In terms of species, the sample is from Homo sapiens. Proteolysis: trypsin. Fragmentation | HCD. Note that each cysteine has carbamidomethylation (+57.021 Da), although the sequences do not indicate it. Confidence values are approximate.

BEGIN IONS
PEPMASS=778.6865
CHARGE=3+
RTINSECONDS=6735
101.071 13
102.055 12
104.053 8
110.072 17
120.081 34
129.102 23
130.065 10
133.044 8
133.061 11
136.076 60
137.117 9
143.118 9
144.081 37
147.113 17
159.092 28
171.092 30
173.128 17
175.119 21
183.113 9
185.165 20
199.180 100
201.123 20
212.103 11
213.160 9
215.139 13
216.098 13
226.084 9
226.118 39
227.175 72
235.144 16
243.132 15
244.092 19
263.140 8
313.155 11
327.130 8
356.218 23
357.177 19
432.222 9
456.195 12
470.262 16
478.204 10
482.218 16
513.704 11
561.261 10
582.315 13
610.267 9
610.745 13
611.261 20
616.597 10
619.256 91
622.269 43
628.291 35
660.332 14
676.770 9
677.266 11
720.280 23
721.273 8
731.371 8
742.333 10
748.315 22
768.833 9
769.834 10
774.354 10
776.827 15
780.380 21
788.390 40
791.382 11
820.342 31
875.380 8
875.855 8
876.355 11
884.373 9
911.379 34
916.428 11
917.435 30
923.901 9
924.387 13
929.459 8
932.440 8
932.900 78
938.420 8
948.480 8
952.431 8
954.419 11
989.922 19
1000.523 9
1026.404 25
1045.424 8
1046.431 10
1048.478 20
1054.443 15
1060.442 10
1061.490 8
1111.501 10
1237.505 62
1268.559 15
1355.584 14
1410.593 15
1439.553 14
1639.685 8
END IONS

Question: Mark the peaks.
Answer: y1 at 175.119 | y3 at 482.218 | y4 at 611.261 | y5 at 748.315 | y6 at 911.379 | y6++ at 456.195 | y7 at 1026.404 | y7++ at 513.704 | y9 at 1237.505 | y9++ at 619.256 | y10++ at 676.770 | y11 at 1439.553 | y11++ at 720.280 | y12++ at 776.827 | y13 at 1639.685 | y13++ at 820.342 | y14++ at 884.373 | y15++ at 932.900 | y16++ at 989.922 | y17++ at 1054.443 | b2 at 227.175 | b3 at 356.218 | b4 at 470.262 | y9-NH3++ at 610.745 | y14-NH3++ at 875.855 | y15-H2O++ at 923.901 | y15-NH3++ at 924.387 | a2 at 199.180 | int SL-CO at 173.128 | int SL-H2O at 183.113 | int SL at 201.123 | int NP at 212.103 | int LE-CO at 215.139 | int QS at 216.098 | int PQ at 226.118 | int LE at 243.132 | int EN at 244.092 | int DPN at 327.130 | int LEN at 357.177 | int PQSLSD at 628.291 | imm. Q at 101.071 | imm. E at 102.055 | imm. H at 110.072 | imm. F at 120.081 | imm. C(cam) at 133.044 | imm. Y at 136.076 | y10++ M+1 at 677.266 | y14-NH3++ M+1 at 876.355

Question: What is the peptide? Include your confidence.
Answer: ILENPQSLSDPNN(+0.98)YHEFCR (high)

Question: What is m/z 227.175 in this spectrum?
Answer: Ion b2 is the peak at m/z 227.175: the first 2 residues (IL), charge 1+.

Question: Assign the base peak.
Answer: The m/z 199.180 peak is a2, meaning the first 2 residues (IL), charge 1+, minus CO.